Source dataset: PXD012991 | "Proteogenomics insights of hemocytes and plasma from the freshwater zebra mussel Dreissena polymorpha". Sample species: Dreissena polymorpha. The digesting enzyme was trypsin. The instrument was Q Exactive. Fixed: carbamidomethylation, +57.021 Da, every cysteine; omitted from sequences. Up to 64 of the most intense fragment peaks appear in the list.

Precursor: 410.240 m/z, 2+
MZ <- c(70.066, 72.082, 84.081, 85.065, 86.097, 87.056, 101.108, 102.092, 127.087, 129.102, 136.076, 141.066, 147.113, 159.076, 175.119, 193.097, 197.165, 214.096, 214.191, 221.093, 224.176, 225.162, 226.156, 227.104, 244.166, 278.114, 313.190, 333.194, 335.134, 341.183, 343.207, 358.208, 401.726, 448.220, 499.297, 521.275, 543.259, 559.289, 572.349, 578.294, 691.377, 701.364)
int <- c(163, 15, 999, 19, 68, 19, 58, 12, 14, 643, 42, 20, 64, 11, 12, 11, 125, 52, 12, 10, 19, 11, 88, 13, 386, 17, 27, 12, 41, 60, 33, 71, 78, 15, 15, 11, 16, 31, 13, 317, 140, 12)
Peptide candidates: {"KIGYNPK": "99%"}
Mods: none
Formula: C38H62N10O10
Intensity explained: 89%
Bond coverage: 6 of 6
Precursor neutral mass: 818.465 Da
Interpreted peaks: y1 +K at 147.113, y2 +P at 244.166, y3 +N at 358.208, y4 +Y at 521.275, y5 +G at 578.294, y6 +I at 691.377, y1-H2O at 129.102, y2-H2O at 226.156, y3-NH3 at 341.183, b2-H2O at 224.176, b2-NH3 at 225.162, b5-NH3 at 559.289, a1 at 101.108, a2 at 214.191, p-NH3^2+ at 401.726, GY-CO internal at 193.097, GY internal at 221.093, YN internal at 278.114, GYN internal at 335.134, IGYN internal at 448.220, imm(P) at 70.066, imm(K-NH3) at 84.081, imm(L/I) at 86.097, imm(N) at 87.056, imm(Y) at 136.076